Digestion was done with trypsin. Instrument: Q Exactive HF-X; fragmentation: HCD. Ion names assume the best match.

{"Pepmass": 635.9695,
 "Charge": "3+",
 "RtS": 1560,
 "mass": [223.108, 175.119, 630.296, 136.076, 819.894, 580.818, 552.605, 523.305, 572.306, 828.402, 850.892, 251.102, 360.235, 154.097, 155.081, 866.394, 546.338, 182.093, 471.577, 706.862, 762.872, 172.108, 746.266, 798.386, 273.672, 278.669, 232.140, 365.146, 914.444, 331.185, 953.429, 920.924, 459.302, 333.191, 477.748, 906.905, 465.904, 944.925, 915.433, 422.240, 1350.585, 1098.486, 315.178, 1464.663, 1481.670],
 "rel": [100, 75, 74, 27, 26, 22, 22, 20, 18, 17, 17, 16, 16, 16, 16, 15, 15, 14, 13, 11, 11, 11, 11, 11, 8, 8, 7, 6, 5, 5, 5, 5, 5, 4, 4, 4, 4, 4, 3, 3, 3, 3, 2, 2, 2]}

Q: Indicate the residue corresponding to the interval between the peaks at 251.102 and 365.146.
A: The gap equals 114.044 and corresponds to asparagine (N), which has a residue mass of 114.043.

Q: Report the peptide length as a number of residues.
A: Peptide length = 15 residues.

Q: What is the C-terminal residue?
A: R = arginine.

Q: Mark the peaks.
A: 175.119 (y1) | 278.669 (y4^2) | 523.305 (y8^2) | 580.818 (y9^2) | 706.862 (y11^2) | 828.402 (y13^2) | 552.605 (y13^3) | 251.102 (b2) | 365.146 (b3) | 746.266 (b6) | 1350.585 (b11) | 866.394 (b14^2) | 572.306 (y9-17^2) | 762.872 (y12-17^2) | 819.894 (y13-17^2) | 223.108 (a2) | 630.296 (precursor-17^3) | 136.076 (Imm-Y)

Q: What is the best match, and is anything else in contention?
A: SYNEHDDRVSFPQRR
ID confidence: 99%